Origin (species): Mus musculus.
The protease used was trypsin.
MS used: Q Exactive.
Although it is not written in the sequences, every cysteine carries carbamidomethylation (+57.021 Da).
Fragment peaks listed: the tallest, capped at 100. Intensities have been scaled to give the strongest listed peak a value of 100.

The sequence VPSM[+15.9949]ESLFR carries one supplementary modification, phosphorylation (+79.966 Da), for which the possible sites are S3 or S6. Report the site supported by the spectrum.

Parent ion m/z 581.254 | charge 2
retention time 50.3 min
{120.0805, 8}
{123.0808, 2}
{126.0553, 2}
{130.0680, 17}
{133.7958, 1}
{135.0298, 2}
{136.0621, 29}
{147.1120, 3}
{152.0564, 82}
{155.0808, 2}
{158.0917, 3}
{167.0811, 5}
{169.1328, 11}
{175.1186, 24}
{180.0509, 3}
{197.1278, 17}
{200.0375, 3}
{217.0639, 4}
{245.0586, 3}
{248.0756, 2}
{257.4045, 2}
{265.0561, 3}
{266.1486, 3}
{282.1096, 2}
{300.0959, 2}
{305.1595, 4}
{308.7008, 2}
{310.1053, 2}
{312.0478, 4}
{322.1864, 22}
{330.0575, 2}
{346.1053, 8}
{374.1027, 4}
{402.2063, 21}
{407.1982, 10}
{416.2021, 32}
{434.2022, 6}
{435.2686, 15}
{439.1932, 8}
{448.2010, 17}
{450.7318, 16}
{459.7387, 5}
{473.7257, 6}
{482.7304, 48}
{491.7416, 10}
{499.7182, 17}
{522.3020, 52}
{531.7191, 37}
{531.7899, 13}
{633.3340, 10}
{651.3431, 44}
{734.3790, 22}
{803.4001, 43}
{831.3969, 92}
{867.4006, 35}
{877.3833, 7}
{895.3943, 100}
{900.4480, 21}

S3 bears the modification, and the peptide is VPS[+79.9663]M[+15.9949]ESLFR. Ion evidence (y4 at 522.3020 and y5 at 651.3431) fits S3, not S6.

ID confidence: 99%
Fragment annotation: 120.08 is imm(F) | 158.09 is y1-NH3 | 169.13 is a2 | 175.12 is y1 | 197.13 is b2 | 266.15 is b3-H3PO4 | 305.16 is y2-NH3 | 322.19 is y2 | 434.20 is y7-H3PO4^2+ | 435.27 is y3 | 482.73 is y8-H3PO4^2+ | 499.72 is y8-CH4SO^2+ | 522.30 is y4 | 531.72 is y8^2+ | 633.33 is y5-H2O | 651.34 is y5 | 734.38 is y6-CH4SO | 867.40 is y7-H3PO4